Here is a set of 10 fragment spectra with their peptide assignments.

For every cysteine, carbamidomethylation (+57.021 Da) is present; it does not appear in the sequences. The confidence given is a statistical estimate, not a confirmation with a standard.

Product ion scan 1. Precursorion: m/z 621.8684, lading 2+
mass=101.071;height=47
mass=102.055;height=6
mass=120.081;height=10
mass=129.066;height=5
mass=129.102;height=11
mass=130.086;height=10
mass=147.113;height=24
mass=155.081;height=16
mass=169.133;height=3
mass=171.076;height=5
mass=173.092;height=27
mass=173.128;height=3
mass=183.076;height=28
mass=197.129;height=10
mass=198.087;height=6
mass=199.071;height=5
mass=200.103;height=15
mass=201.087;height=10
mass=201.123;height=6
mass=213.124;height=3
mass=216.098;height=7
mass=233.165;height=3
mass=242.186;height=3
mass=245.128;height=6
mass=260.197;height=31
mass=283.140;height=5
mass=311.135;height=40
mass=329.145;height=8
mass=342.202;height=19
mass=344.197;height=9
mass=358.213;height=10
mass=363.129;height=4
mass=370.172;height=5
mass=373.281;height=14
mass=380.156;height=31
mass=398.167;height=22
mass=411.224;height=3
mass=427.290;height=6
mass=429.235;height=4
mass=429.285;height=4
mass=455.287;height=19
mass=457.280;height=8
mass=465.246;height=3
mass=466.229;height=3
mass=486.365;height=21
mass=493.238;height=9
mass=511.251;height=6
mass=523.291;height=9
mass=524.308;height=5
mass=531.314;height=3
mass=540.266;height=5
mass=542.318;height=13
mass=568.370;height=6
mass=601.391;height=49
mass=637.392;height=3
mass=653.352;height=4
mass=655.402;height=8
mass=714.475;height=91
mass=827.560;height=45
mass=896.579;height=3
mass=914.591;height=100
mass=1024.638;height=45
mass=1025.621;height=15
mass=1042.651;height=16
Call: EAQSLLDLIIK
Certainty: secure
Backbone bonds with an ion: 9 of 10 | Residues whose order the peaks leave open: E1-A2
Identified fragments:
101.071: imm Q
102.055: a1+
129.102: y1-H2O+
130.086: y1-NH3+
147.113: y1+
173.092: a2+
173.128: int(SL-CO)
183.076: b2-H2O+
198.087: int(QS-H2O)
200.103: int(AQ)
201.087: b2+
201.123: int(SL)
216.098: int(QS)
242.186: y2-H2O+
260.197: y2+
311.135: b3-H2O+
329.145: b3+
342.202: int(LLD)
373.281: y3+
398.167: b4-H2O+
429.235: int(SLLD)
455.287: int(LLDL)
486.365: y4+
511.251: b5-H2O+
601.391: y5+
714.475: y6+
827.560: y7+
896.579: y8-H2O+
914.591: y8+
1024.638: y9-H2O+
1025.621: y9-NH3+
1042.651: y9+

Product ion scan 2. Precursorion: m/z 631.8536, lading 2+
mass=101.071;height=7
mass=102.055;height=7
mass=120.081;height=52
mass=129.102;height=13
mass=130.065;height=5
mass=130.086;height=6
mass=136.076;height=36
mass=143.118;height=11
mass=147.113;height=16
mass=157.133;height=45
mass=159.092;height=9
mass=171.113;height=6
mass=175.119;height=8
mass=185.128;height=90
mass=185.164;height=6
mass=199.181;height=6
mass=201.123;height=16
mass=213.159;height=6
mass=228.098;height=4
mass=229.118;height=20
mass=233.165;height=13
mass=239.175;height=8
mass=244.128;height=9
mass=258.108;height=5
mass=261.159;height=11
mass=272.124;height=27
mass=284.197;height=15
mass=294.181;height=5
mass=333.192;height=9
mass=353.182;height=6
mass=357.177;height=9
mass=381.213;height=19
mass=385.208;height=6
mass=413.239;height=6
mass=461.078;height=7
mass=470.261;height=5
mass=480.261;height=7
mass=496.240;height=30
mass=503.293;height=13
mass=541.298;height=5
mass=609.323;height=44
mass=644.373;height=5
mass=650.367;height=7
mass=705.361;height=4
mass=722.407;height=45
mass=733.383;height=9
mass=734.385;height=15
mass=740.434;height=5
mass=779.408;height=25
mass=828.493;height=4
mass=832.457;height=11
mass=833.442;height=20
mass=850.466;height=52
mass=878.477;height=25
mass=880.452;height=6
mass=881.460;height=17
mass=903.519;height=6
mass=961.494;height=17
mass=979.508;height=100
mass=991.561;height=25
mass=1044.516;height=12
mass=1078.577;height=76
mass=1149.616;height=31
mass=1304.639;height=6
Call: LAVEQIIDSFK
Certainty: secure
Backbone bonds with an ion: 10 of 10 | Residues whose order the peaks leave open: none
Identified fragments:
101.071: imm Q
102.055: imm E
120.081: imm F
129.102: y1-H2O+
130.086: y1-NH3+
143.118: int(AV-CO)
147.113: y1+
157.133: a2+
171.113: int(AV)
185.128: b2+
201.123: int(VE-CO)
229.118: int(VE)
258.108: int(EQ)
284.197: b3+
294.181: y2+
357.177: int(VEQ)
381.213: y3+
413.239: b4+
470.261: int(VEQI)
496.240: y4+
541.298: b5+
609.323: y5+
722.407: y6+
832.457: y7-H2O+
833.442: y7-NH3+
850.466: y7+
961.494: y8-H2O+
979.508: y8+
1078.577: y9+
1149.616: y10+

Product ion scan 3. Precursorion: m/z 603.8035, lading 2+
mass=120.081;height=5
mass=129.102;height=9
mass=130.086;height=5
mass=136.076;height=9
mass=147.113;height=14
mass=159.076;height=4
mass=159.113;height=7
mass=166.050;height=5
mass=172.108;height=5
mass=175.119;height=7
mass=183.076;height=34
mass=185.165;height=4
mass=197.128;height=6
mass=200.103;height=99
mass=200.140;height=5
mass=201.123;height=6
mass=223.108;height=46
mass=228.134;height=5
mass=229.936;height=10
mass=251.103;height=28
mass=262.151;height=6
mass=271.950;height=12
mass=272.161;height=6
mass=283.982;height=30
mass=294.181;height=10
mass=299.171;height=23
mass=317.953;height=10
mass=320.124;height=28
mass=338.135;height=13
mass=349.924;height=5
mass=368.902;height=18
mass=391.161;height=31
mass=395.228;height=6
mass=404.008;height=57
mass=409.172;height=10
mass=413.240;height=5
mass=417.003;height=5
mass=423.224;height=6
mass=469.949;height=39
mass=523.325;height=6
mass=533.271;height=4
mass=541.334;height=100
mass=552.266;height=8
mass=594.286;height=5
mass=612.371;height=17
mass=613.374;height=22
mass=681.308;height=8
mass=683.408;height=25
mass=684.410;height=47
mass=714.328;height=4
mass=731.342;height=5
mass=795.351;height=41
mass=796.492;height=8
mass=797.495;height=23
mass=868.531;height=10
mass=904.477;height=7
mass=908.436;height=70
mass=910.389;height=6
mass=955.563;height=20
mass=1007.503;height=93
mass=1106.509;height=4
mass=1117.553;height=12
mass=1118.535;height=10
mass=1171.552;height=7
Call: AQVLNEEEFK
Certainty: secure
Backbone bonds with an ion: 8 of 9 | Residues whose order the peaks leave open: A1-Q2
Identified fragments:
120.081: imm F
129.102: y1-H2O+
130.086: y1-NH3+
147.113: y1+
172.108: a2+
183.076: b2-NH3+
200.103: b2+
294.181: y2+
299.171: b3+
395.228: b4-NH3+
423.224: y3+
552.266: y4+
681.308: y5+
795.351: y6+
908.436: y7+
1007.503: y8+
1117.553: y9-H2O+
1118.535: y9-NH3+

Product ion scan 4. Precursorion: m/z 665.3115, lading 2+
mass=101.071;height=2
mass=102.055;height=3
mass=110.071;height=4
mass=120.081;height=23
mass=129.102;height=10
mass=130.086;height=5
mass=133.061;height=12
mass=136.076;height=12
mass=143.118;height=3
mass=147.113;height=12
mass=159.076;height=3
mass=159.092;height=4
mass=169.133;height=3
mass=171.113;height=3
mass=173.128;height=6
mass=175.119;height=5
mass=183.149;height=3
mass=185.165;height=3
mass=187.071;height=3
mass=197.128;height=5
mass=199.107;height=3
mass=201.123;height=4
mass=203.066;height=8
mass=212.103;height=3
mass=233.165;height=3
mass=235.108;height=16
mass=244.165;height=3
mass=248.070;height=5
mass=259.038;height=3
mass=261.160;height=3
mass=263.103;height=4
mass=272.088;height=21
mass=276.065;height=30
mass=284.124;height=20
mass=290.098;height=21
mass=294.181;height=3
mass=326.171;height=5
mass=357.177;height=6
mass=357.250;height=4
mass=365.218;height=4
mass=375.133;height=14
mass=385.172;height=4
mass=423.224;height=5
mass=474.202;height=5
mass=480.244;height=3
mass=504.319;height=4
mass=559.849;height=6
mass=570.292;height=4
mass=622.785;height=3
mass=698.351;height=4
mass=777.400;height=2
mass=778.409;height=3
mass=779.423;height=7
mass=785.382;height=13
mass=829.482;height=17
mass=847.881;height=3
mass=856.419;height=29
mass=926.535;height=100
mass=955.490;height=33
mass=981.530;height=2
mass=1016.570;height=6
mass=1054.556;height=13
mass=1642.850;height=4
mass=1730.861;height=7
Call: DCVVASFADAFK
Certainty: secure
Backbone bonds with an ion: 9 of 11 | Residues whose order the peaks leave open: D1-C2, F7-A8
Identified fragments:
120.081: imm F
129.102: y1-H2O+
130.086: y1-NH3+
147.113: y1+
248.070: a2+
276.065: b2+
294.181: y2+
365.218: y3+
375.133: b3+
474.202: b4+
480.244: y4+
698.351: y6+
785.382: y7+
856.419: y8+
955.490: y9+
1054.556: y10+

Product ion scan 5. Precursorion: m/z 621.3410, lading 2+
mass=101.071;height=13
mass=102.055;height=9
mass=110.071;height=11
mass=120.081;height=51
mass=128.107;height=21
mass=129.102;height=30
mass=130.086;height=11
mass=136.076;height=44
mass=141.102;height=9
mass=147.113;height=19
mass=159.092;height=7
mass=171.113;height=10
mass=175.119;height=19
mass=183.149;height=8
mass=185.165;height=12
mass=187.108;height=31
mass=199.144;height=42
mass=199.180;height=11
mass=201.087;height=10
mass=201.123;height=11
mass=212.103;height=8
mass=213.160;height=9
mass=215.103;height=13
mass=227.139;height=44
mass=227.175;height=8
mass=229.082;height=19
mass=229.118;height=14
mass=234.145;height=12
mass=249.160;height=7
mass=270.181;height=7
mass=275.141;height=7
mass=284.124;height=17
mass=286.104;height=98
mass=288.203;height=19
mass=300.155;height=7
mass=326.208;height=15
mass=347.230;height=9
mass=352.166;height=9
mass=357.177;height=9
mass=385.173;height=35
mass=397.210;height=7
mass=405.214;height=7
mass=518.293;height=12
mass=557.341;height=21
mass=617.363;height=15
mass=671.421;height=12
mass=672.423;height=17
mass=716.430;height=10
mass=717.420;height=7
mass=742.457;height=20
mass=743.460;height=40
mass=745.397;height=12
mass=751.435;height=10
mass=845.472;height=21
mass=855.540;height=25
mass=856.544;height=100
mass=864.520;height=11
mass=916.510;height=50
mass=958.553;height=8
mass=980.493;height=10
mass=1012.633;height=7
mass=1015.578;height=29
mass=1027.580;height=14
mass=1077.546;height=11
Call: DVYLQYILSK
Certainty: secure
Backbone bonds with an ion: 6 of 9 | Residues whose order the peaks leave open: D1-V2, Q5-I7
Identified fragments:
101.071: imm Q
129.102: y1-H2O+
130.086: y1-NH3+
136.076: imm Y
147.113: y1+
187.108: a2+
215.103: b2+
234.145: y2+
347.230: y3+
751.435: y6+
864.520: y7+
1027.580: y8+

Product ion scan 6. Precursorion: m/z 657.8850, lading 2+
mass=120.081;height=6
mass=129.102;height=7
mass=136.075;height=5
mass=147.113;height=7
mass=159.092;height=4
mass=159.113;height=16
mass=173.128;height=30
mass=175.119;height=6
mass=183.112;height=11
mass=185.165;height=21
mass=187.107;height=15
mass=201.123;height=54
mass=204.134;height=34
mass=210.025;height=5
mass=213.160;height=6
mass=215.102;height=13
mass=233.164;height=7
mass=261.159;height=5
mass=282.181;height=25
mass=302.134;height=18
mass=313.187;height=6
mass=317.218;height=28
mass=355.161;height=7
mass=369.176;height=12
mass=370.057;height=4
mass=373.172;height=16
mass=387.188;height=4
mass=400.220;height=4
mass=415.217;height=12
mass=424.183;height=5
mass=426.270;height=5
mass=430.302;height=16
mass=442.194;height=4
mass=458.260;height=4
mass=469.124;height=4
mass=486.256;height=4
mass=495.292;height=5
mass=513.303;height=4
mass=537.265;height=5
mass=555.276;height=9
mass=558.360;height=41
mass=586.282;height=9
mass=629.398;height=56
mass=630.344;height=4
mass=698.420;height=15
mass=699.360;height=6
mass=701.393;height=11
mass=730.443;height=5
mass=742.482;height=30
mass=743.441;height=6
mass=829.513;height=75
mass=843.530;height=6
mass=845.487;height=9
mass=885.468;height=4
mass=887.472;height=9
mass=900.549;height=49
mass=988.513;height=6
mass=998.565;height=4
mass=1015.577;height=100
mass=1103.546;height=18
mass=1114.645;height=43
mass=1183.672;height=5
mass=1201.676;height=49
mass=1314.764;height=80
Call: ISVDASLAGAIIGK
Certainty: secure
Backbone bonds with an ion: 12 of 13 | Residues whose order the peaks leave open: G9-A10
Identified fragments:
129.102: y1-H2O+
147.113: y1+
173.128: a2+
183.112: b2-H2O+
187.107: y2-NH3+
201.123: b2+
204.134: y2+
215.102: int(VD)
282.181: b3-H2O+
302.134: int(SVD)
313.187: int(LAGA)
317.218: y3+
373.172: int(SVDA)
387.188: int(DASL)
415.217: b4+
430.302: y4+
458.260: a5+
486.256: b5+
555.276: b6-H2O+
558.360: y6+
629.398: y7+
742.482: y8+
829.513: y9+
885.468: b10+
900.549: y10+
1015.577: y11+
1114.645: y12+
1183.672: y13-H2O+
1201.676: y13+
1314.764: p+

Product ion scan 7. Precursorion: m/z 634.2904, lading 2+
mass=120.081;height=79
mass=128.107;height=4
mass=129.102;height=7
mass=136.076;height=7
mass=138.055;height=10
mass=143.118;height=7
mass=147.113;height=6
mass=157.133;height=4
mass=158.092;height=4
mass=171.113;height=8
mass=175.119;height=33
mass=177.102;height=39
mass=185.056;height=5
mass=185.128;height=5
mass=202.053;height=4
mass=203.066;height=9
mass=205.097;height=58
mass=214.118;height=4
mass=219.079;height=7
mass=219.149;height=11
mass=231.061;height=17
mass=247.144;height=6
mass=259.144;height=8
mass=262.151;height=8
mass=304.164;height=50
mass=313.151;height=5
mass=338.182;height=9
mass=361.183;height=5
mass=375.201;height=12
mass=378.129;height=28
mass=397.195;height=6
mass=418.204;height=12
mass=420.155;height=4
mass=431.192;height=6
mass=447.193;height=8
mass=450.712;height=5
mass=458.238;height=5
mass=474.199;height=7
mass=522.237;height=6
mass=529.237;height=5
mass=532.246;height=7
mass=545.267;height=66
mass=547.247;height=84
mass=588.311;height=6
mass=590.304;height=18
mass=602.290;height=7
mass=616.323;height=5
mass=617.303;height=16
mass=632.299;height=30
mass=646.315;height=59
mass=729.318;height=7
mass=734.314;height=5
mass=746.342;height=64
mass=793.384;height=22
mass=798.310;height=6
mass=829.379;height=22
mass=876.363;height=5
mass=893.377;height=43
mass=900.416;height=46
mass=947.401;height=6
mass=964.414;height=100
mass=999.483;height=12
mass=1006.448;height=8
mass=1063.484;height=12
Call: GFVAM(+15.99)NSPSGER
Certainty: secure
Backbone bonds with an ion: 9 of 11 | Residues whose order the peaks leave open: G1-F2, P8-S9
Identified fragments:
120.081: imm F
143.118: int(VA-CO)
158.092: y1-NH3+
171.113: int(VA)
175.119: y1+
177.102: a2+
205.097: b2+
219.079: int(AM(+15.99))
219.149: int(FV-CO)
247.144: int(FV)
304.164: b3+
361.183: y3+
375.201: b4+
420.155: int(AM(+15.99)NS)
431.192: y4-NH3+
447.193: y8++
458.238: b5-CH4SO+
474.199: y9-NH3++
522.237: b5+
532.246: y10++
545.267: y5+
602.290: p-CH4SO++
632.299: y6+
729.318: y7-NH3+
746.342: y7+
829.379: y8-CH4SO+
893.377: y8+
900.416: y9-CH4SO+
964.414: b10+
999.483: y10-CH4SO+
1063.484: y10+

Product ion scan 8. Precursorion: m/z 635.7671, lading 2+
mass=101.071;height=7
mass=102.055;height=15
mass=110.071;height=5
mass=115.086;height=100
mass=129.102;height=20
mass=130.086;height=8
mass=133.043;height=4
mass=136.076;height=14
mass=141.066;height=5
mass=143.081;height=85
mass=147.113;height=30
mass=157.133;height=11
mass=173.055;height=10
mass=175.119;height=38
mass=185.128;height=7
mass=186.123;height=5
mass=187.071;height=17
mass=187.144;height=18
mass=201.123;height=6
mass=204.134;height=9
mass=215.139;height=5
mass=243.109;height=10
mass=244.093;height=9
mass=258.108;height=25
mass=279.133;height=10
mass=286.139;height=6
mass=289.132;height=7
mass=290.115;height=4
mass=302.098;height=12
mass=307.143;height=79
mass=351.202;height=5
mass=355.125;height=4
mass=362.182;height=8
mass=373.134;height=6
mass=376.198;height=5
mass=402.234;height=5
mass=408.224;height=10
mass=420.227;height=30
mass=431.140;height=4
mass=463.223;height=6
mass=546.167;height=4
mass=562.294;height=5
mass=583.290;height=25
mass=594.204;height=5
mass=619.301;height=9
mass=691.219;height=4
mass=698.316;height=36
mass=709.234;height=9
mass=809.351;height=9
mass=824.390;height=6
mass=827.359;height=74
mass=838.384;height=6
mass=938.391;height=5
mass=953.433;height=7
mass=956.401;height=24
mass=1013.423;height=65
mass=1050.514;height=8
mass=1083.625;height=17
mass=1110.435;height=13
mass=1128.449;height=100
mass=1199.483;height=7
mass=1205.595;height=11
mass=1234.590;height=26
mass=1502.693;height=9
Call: AADGEEDYICK
Certainty: secure
Backbone bonds with an ion: 10 of 10 | Residues whose order the peaks leave open: none
Identified fragments:
102.055: imm E
115.086: a2+
129.102: y1-H2O+
130.086: y1-NH3+
133.043: imm C(cam)
136.076: imm Y
143.081: b2+
147.113: y1+
173.055: int(DG)
187.071: int(AD)
244.093: int(ADG)
258.108: b3+
289.132: y2-H2O+
290.115: y2-NH3+
302.098: int(DGE)
307.143: y2+
373.134: int(ADGE)
420.227: y3+
431.140: int(DGEE)
583.290: y4+
698.316: y5+
809.351: y6-H2O+
827.359: y6+
938.391: y7-H2O+
956.401: y7+
1013.423: y8+
1110.435: y9-H2O+
1128.449: y9+
1199.483: y10+

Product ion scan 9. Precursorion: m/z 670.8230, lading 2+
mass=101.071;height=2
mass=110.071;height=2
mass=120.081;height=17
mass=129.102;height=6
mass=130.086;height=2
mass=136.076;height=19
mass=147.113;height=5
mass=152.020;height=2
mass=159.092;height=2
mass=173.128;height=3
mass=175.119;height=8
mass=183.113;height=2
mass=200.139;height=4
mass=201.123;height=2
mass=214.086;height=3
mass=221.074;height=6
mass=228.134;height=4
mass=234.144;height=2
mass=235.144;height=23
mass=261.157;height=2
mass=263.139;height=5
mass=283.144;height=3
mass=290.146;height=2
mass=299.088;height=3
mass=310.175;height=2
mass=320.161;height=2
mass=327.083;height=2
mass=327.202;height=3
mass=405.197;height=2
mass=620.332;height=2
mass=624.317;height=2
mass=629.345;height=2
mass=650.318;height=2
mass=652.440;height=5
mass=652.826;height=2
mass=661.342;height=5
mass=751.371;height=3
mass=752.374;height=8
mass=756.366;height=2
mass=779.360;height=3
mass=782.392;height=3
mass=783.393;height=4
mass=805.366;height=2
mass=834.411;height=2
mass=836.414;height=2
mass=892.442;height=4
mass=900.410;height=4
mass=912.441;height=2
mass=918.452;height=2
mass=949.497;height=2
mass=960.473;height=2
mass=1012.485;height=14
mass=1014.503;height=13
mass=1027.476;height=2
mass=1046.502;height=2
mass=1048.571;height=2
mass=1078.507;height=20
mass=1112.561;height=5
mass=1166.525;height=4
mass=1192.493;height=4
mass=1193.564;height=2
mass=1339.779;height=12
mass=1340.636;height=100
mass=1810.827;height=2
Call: YVGEIEM(+15.99)LENK
Certainty: secure
Backbone bonds with an ion: 7 of 10 | Residues whose order the peaks leave open: Y1-V2, M7-E9
Identified fragments:
129.102: y1-H2O+
130.086: y1-NH3+
136.076: imm Y
147.113: y1+
235.144: a2+
261.157: y2+
263.139: b2+
320.161: b3+
650.318: y5+
779.360: y6+
892.442: y7+
1014.503: y9-CH4SO+
1078.507: y9+
1340.636: p+

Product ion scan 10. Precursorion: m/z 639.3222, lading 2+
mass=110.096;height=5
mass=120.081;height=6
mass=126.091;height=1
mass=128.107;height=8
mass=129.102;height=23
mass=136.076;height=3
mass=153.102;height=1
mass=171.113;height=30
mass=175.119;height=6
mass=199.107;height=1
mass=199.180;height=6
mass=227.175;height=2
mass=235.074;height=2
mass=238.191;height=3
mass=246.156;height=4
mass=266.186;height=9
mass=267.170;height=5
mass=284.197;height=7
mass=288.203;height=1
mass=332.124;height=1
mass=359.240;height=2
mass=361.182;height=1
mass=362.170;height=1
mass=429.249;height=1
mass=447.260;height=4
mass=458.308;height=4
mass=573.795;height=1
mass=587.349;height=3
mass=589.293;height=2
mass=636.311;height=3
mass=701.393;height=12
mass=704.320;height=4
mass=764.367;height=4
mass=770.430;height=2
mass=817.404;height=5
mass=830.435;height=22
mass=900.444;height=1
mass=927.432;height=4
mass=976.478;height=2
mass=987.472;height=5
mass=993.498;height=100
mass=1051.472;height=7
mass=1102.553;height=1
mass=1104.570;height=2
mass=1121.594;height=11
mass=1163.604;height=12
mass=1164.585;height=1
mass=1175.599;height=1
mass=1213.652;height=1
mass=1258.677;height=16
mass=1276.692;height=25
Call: LLSM(+15.99)LDEVDAR
Certainty: probable
Backbone bonds with an ion: 7 of 10 | Residues whose order the peaks leave open: S3-M4, E7-V8
Identified fragments:
175.119: y1+
199.180: a2+
227.175: b2+
246.156: y2+
361.182: y3+
589.293: y5+
704.320: y6+
817.404: y7+
900.444: y8-CH4SO+
987.472: y9-CH4SO+
1051.472: y9+

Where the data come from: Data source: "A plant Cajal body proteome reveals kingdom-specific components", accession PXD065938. Species of origin: Nicotiana benthamiana. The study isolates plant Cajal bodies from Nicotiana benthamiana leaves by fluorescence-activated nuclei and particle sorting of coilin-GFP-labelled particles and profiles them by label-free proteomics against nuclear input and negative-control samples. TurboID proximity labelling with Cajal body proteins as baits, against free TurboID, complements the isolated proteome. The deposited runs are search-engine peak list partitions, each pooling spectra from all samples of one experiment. Protease: trypsin. Multiply charged fragments may be listed at their singly charged m/z, since the data were charge-deconvoluted.